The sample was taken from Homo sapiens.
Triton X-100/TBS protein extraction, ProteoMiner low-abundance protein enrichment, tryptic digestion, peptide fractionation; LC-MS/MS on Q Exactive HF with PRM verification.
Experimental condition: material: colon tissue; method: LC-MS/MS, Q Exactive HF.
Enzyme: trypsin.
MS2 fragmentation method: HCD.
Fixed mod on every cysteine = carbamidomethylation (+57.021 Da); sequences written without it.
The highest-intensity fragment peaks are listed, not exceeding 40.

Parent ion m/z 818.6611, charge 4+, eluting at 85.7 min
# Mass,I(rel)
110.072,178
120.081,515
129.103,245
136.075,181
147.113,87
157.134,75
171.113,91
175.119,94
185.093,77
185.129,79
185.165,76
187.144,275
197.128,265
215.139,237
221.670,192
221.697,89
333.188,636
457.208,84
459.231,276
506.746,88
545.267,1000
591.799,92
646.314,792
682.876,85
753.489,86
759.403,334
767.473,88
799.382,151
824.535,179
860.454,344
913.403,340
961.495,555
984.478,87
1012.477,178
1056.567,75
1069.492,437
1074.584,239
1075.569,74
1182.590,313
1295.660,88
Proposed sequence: TRSNPENNVGLITLANDCEVLTTLTPDTGR (prob. 99%)
Modified residues: only the fixed ones
Formula: C135H227N41O51S
Theoretical neutral mass: 3270.6150 Da
Mass error: +0.1 ppm
Backbone bonds with an ion: 15 of 29
Fragment matches: 175.119 y1, 333.188 y3, 545.267 y5, 646.314 y6, 759.403 y7, 860.454 y8, 961.495 y9, 1074.584 y10, 459.231 b4, 799.382 b7, 913.403 b8, 457.208 b8(2+), 1012.477 b9, 506.746 b9(2+), 1069.492 b10, 1182.590 b11, 591.799 b11(2+), 1295.660 b12, 1056.567 y10-H2O, 157.134 int. LA-CO, 171.113 int. GL, 185.129 int. LA, 187.144 int. IT-CO, 197.128 int. IT-H2O, 215.139 int. IT